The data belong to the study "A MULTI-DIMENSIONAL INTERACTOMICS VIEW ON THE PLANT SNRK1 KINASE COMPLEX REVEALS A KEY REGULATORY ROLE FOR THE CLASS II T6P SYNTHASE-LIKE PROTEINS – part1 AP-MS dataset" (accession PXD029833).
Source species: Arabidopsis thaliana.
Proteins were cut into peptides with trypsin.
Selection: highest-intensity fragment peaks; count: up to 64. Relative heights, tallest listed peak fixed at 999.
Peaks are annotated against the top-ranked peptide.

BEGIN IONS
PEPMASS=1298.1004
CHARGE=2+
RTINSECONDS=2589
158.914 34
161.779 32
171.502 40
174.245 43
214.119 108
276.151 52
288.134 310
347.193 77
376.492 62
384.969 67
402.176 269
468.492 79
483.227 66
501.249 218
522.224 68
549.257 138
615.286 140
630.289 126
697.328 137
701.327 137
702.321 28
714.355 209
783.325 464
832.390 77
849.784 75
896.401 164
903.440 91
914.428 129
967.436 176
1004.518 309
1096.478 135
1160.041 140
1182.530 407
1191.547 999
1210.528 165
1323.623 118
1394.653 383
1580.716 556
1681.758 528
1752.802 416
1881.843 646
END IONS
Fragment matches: 276.151 -> y_2 +EK | 347.193 -> y_3 +A | 549.257 -> y_5 +SD | 783.325 -> y_7 +SM[Oxidation] | 896.401 -> y_8 +L | 967.436 -> y_9 +A | 1096.478 -> y_10 +E | 1210.528 -> y_11 +N | 1323.623 -> y_12 +L | 1394.653 -> y_13 +A | 1580.716 -> y_15 +GE | 1681.758 -> y_16 +T | 1752.802 -> y_17 +A | 1881.843 -> y_18 +E | 1191.547 -> y_22++ | 214.119 -> b_2 +VN | 501.249 -> b_4 +PW[Trp->Kynurenin] | 615.286 -> b_5 +N | 714.355 -> b_6 +V | 914.428 -> b_8 +EA | 903.440 -> y_9-CH4SO | 832.390 -> y_16-H2O++ | 1182.530 -> y_22-H2O++ | 483.227 -> b_4-H2O | 697.328 -> b_6-NH3 | 288.134 -> internal PW[Trp->Kynurenin] | 402.176 -> internal NPW[Trp->Kynurenin] | 630.289 -> internal PW[Trp->Kynurenin]NVE | 701.327 -> internal PW[Trp->Kynurenin]NVEA
Candidates: {"VNPW[Trp->Kynurenin]NVEATGEALNEALSM[Oxidation]SDAEK": "90%"}
Modified residues: oxidation to kynurenine on W4 and oxidation on M19
Chemical formula: C108H171N29O43S
Monoisotopic mass: 2594.1806 Da
Precursor mass error: +2.2 ppm
Bonds covered: 17 of 23
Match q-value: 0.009
Protein match: Probable alpha,alpha-trehalose-phosphate synthase [UDP-forming] 7 (TPS7, Q9LMI0)
Species: Arabidopsis thaliana